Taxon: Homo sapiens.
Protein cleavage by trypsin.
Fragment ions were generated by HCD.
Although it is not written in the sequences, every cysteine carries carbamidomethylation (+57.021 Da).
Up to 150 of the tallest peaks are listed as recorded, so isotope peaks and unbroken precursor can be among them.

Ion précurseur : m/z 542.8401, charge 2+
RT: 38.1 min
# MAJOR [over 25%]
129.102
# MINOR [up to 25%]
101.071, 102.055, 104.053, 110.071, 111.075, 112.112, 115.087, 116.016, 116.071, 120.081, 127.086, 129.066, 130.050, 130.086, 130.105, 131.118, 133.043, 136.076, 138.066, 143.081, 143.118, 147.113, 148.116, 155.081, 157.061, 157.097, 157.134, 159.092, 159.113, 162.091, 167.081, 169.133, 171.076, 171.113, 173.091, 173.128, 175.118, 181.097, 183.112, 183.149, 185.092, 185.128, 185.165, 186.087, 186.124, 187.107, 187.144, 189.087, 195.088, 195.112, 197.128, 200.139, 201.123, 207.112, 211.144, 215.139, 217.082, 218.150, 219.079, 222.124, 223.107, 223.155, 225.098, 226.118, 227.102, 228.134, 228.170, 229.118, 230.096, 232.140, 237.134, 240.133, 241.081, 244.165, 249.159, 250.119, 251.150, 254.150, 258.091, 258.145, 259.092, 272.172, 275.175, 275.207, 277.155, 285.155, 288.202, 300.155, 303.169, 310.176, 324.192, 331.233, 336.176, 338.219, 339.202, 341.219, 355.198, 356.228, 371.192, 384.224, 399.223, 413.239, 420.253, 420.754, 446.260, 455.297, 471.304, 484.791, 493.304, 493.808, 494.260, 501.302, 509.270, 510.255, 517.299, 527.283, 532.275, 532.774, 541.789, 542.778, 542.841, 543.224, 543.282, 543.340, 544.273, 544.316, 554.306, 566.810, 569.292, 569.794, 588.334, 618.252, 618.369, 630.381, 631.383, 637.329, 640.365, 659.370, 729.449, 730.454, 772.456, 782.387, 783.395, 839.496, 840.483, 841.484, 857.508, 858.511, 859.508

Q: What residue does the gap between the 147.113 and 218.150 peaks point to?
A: The distance between the peaks is 71.037, which fits the residue mass of alanine (A), 71.037.

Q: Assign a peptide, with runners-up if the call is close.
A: VKQVLADIAK
Confidence: 99%

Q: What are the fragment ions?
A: immonium Q 101.071, y1-H2O 129.102, y1-NH3 130.086, y1-H2O isotope 130.105, y1 147.113, y1 isotope 148.116, y2-H2O 200.139, y2-NH3 201.123, b2-NH3 211.144, y2 218.150, b2 228.170, int. LAD 300.155, y3 331.233, b3-H2O 338.219, b3-NH3 339.202, int. QVL 341.219, b3 356.228, int. ADIA 371.192, int. VLAD 399.223, int. LADI 413.239, y8-H2O 2+ 420.253, y8-H2O 2+ isotope 420.754, y4 446.260, b4 455.297, y9-NH3 2+ 484.791, y9 2+ 493.304, y9 2+ isotope 493.808, y5 517.299, p 2+ 542.841, p 2+ isotope 543.340, y6 630.381, y6 isotope 631.383, y7 729.449, y7 isotope 730.454, y8-H2O 839.496, y8-NH3 840.483, y8-NH3 isotope 841.484, y8 857.508, y8 isotope 858.511, y8 2nd isotope 859.508

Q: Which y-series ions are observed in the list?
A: y1, y2, y3, y4, y5, y6, y7, y8 and y9.

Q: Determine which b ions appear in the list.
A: b2, b3 and b4.

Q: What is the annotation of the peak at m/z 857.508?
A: m/z 857.508 is assigned as y8, that is, the last 8 residues (QVLADIAK), charge 1+.